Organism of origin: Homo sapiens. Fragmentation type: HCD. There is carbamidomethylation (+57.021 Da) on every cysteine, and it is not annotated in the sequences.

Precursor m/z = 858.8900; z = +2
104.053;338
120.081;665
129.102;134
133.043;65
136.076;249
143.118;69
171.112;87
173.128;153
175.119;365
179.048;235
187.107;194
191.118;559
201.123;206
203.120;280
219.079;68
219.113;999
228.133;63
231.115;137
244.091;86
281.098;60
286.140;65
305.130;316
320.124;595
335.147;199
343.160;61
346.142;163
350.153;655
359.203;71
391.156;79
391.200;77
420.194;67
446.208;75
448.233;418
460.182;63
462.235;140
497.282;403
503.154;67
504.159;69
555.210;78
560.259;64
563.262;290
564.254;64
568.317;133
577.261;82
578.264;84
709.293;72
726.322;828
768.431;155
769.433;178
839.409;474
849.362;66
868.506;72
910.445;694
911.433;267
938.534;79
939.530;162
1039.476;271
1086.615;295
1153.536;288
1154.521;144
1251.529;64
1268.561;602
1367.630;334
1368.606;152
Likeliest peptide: AFMVDNEAIYDICR 0.99
PTMs: only the fixed ones
Monoisotopic mass: 1715.7647 Da
Precursor mass error: +0.4 ppm
Share of listed intensity explained: 65%
Identified fragments: 104.05 M immonium, 120.08 F immonium, 133.04 C(cam) immonium, 136.08 Y immonium, 175.12 y_1+, 191.12 a_2+, 203.12 internal-MV-CO, 219.11 b_2+, 231.12 internal-MV, 244.09 internal-NE, 335.15 y_2+, 346.14 internal-MVD, 350.15 b_3+, 448.23 y_3+, 460.18 internal-MVDN, 563.26 y_4+, 564.25 b_5+, 577.26 y_9++, 709.29 y_5-NH3+, 726.32 y_5+, 839.41 y_6+, 910.45 y_7+, 1039.48 y_8+, 1153.54 y_9+, 1154.52 b_10+, 1251.53 b_11-H2O+, 1268.56 y_10+, 1367.63 y_11+